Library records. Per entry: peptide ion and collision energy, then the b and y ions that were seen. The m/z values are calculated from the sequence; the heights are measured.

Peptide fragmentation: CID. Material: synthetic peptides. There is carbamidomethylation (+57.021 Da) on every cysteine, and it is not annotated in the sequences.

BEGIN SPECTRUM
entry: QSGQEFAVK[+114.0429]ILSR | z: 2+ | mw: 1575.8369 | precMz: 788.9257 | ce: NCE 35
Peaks
730.4570 | 100 y5
488.3191 | 59 y4
900.5625 | 53 y7
829.5254 | 49 y6
375.2350 | 43 y3
1047.6310 | 42 y8
262.1510 | 35 y2
681.3804 | 22 y11++
1176.6736 | 17 y9
724.8964 | 12 y12++
847.3945 | 10 b8
1315.7004 | 10 b11
1089.5323 | 8 b9
1202.6165 | 7 b10
588.8404 | 5 y9++
677.2889 | 5 b6
748.3260 | 5 b7
530.2205 | 4 b5
658.3539 | 4 b11++
1361.7535 | 4 y11
1402.7325 | 4 b12
273.1194 | 3 b3
401.1779 | 3 b4
601.8118 | 3 b10++
701.8699 | 3 b12++
415.2664 | 2 y6++
524.3191 | 2 y8++
652.8697 | 2 y10++
1304.7321 | 2 y10
545.2698 | 1 b9++
END SPECTRUM

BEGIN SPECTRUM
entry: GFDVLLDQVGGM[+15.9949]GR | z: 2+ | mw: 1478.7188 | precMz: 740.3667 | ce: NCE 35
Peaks
493.2188 | 100 y5
835.3727 | 84 y8
987.5146 | 79 b9
948.4567 | 67 y9
645.3607 | 42 b6
592.2872 | 40 y6
1044.5360 | 36 b10
436.1973 | 35 y4
1061.5408 | 35 y10
720.3458 | 26 y7
532.2766 | 25 b5
888.4462 | 24 b8
1248.5929 | 23 b12
760.3876 | 12 b7
320.1241 | 11 b3
419.1925 | 10 b4
232.1404 | 7 y2
1101.5575 | 7 b11
580.8082 | 6 y11++
379.1758 | 5 y3
711.8559 | 5 y13++
1305.6144 | 5 b13
638.3217 | 3 y12++
1160.6093 | 3 y11
531.2740 | 2 y10++
474.7320 | 1 y9++
END SPECTRUM

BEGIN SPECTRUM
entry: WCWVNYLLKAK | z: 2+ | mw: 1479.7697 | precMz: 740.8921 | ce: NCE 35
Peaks
1134.6670 | 100 y9
1135.5393 | 72 b8
948.5877 | 47 y8
647.8525 | 40 y10++
849.5193 | 40 y7
347.1172 | 35 b2
632.2650 | 15 b4
533.1965 | 13 b3
572.4130 | 13 y5
459.3289 | 12 y4
667.8394 | 12 b10++
1334.6714 | 12 b10
346.2449 | 10 y3
735.4763 | 7 y6
909.3712 | 7 b6
567.8372 | 5 y9++
218.1499 | 3 y2
425.2633 | 3 y7++
1022.4553 | 3 b7
1263.6343 | 3 b9
1294.6976 | 3 y10
286.7101 | 2 y5++
474.7975 | 2 y8++
END SPECTRUM